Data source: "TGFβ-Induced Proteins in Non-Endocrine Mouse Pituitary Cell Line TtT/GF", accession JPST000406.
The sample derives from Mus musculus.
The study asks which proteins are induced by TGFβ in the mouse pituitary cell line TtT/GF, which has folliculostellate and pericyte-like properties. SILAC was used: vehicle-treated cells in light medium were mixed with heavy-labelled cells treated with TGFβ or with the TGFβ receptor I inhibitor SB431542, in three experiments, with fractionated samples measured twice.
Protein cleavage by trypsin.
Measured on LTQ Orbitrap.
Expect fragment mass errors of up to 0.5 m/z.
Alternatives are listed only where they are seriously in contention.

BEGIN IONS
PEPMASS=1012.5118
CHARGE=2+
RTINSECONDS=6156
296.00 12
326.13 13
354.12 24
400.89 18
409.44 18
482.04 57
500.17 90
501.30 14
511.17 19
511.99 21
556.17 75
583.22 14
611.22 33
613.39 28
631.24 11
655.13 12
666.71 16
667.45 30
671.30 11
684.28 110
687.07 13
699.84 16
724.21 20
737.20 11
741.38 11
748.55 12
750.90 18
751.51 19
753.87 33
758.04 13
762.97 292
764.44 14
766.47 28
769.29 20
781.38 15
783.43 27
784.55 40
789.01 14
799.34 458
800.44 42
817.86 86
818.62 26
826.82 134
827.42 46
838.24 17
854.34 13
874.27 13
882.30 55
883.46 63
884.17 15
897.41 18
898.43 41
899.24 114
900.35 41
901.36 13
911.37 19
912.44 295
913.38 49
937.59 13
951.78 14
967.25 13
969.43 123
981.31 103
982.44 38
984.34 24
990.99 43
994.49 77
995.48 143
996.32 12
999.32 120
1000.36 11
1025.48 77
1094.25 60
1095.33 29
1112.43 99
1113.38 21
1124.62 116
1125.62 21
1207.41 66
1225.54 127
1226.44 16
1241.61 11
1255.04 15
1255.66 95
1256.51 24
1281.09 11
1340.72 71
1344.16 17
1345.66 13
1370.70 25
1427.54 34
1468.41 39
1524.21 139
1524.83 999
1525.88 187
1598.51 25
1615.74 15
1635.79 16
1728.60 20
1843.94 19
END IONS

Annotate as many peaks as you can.
* 556.17 = y4
* 684.28 = y5
* 799.34 = y6
* 912.44 = y7
* 1025.48 = y8
* 1124.62 = y9
* 1255.66 = y10
* 1370.70 = y11
* 1427.54 = y12
* 1524.83 = y13
* 762.97 = y13++
* 826.82 = y14++
* 500.17 = b4
* 769.29 = b7
* 900.35 = b8
* 999.32 = b9
* 1112.43 = b10
* 1225.54 = b11
* 1340.72 = b12
* 1615.74 = b14
* 753.87 = y13-H2O++
* 817.86 = y14-H2O++
* 354.12 = b3-H2O
* 482.04 = b4-H2O
* 882.30 = b8-H2O
* 981.31 = b9-H2O
* 1207.41 = b11-H2O
* 501.30 = b4 iso1
* 800.44 = y6 iso1
* 901.36 = b8 iso1
* 913.38 = y7 iso1
* 1000.36 = b9 iso1
* 1113.38 = b10 iso1
* 1125.62 = y9 iso1
* 1226.44 = b11 iso1
* 1256.51 = y10 iso1
* 1525.88 = y13 iso1

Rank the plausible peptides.
EEIQPGDMVIIDQFIDR[Label:13C(6)] (almost certain, 99%)

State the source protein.
S-methyl-5'-thioadenosine phosphorylase (Mtap, Q9CQ65), residues 100 to 116.